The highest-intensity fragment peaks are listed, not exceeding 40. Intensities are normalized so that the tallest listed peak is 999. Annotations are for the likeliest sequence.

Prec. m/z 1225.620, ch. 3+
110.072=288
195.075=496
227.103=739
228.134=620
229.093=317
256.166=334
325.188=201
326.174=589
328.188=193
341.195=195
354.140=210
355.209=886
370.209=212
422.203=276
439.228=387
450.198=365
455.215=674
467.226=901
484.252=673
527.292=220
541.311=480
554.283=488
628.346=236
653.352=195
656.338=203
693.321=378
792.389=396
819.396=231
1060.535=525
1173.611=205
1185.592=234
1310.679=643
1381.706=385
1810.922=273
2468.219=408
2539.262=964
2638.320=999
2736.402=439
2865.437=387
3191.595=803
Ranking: unknown

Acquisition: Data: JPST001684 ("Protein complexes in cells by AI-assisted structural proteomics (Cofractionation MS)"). Sampled organism(s): Bacillus subtilis subsp. subtilis str. 168. The sample: strain: 168. Protease used: trypsin. These spectra were measured on Q Exactive.